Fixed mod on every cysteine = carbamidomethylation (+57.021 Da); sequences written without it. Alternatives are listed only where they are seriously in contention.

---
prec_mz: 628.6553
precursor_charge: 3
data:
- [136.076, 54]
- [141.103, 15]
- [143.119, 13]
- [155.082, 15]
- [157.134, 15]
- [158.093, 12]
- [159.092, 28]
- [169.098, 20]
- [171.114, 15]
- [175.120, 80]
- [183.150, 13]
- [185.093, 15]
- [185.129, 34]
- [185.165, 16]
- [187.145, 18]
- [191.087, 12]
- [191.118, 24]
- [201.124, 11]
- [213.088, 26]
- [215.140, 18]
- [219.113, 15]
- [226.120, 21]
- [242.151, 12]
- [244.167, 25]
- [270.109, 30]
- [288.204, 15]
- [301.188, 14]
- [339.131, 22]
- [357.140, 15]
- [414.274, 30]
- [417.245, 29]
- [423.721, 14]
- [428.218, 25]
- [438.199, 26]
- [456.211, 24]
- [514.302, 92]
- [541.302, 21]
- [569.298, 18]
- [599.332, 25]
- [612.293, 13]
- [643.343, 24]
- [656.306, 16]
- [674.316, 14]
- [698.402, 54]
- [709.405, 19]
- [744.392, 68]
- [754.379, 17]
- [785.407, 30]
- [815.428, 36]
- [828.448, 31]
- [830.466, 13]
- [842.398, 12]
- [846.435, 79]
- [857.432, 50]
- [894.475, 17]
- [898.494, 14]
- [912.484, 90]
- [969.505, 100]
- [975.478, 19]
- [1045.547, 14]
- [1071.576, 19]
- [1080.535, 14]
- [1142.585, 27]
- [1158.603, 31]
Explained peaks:
y1-NH3: 158.093
y1: 175.120
a2: 191.118
b2: 219.113
internal-GPA: 226.120
internal-PDG: 270.109
internal-PDGS: 357.140
y3: 417.245
internal-PDGSV: 456.211
y4: 514.302
internal-PDGSVL: 569.298
y5: 643.343
b7-H2O: 656.306
b7: 674.316
y6: 744.392
y7: 815.428
y8-H2O: 894.475
y8: 912.484
y9: 969.505
y10-NH3: 1080.535
Potential peptides: {"FAPDGSVLQGPATEPLER": 0.99}
Formula: C83H130N22O28
Share of listed intensity explained: 42%
Bond coverage: 10 of 17
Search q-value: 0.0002
Observed mass: 1882.944 Da
Order taken from the database: F1-A2, P3-V7, L8-Q9, L16-E17

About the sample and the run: Origin (species): Streptomyces rimosus subsp. rimosus. Recorded for this sample: material: cells. Cleavage enzyme: trypsin. Acquisition was done on Q Exactive HF. Fragment m/z values are singly charged equivalents where a charge could be assigned, and as recorded otherwise.